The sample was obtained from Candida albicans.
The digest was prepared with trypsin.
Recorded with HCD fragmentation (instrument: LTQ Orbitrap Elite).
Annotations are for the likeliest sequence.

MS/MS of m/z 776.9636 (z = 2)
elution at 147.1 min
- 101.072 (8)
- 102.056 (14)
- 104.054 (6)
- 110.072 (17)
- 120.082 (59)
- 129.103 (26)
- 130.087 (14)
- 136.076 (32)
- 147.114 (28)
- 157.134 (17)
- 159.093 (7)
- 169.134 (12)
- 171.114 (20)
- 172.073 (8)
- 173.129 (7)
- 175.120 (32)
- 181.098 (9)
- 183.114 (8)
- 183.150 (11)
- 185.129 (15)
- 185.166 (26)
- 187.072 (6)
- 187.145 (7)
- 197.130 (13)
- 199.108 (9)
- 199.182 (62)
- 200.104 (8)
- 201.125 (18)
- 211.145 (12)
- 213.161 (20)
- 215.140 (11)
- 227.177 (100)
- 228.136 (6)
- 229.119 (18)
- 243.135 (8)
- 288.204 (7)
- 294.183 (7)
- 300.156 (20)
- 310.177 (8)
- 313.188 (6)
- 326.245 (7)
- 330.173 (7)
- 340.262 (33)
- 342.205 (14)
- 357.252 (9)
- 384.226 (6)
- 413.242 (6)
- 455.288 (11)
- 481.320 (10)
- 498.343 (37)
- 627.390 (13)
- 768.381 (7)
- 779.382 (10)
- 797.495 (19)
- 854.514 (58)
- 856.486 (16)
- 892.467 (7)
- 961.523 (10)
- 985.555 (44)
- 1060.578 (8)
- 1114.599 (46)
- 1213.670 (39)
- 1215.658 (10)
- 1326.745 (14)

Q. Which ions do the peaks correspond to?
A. 175.120 is y1; 288.204 is y2; 498.343 is y4; 627.390 is y5; 797.495 is y7; 854.514 is y8; 985.555 is y9; 1114.599 is y10; 1213.670 is y11; 1326.745 is y12; 227.177 is b2; 340.262 is b3; 481.320 is y4-NH3; 199.182 is a2; 171.114 is internal GL; 183.150 is internal PL-CO; 185.166 is internal IV-CO; 201.125 is internal VE-CO; 211.145 is internal PL; 213.161 is internal IV; 215.140 is internal LE-CO; 228.136 is internal GGL; 229.119 is internal VE; 243.135 is internal LE; 300.156 is internal GLE; 326.245 is internal LIV; 342.205 is internal IVE; 455.288 is internal LIVE; 102.056 is imm(E); 104.054 is imm(M)

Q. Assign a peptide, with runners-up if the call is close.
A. ILIVEMGGLEPLIR
Confidence: 99%
Close rivals: none found

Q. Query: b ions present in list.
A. b2 and b3.